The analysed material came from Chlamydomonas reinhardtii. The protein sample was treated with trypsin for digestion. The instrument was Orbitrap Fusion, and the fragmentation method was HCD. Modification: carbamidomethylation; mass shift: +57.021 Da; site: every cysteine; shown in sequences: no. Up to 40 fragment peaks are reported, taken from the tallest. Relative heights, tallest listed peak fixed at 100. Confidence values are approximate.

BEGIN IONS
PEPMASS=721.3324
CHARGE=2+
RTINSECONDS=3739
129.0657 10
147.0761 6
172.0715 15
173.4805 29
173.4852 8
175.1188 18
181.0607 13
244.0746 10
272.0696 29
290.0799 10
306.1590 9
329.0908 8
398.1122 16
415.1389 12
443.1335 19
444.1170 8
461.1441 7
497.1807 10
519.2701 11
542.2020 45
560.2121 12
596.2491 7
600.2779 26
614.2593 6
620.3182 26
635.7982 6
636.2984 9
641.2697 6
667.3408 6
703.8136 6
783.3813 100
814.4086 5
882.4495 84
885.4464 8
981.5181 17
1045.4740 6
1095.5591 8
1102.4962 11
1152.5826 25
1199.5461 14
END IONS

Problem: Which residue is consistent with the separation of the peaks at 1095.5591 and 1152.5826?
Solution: Gap 57.0235: glycine (G), residue mass 57.0215.

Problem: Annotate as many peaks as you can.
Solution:
m/z 175.1188: y1
m/z 306.1590: y2
m/z 519.2701: y4
m/z 620.3182: y5
m/z 783.3813: y6
m/z 882.4495: y7
m/z 981.5181: y8
m/z 1095.5591: y9
m/z 1152.5826: y10
m/z 290.0799: b2
m/z 461.1441: b4
m/z 560.2121: b5
m/z 272.0696: b2-H2O
m/z 329.0908: b3-H2O
m/z 443.1335: b4-H2O
m/z 444.1170: b4-NH3
m/z 542.2020: b5-H2O
m/z 641.2697: b6-H2O
m/z 172.0715: internal-GN

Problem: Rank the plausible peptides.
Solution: ECGNVVYTNVMR
Assignment confidence: 99%

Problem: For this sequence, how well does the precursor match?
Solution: m/z calculated: 721.3318. Resulting error: +0.9 ppm.

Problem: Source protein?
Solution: Gbp1p (GBP1, Q39568), residues 33 to 44.

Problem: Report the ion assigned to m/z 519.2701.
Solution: Ion y4 is the peak at m/z 519.2701: the last 4 residues (NVMR), charge 1+.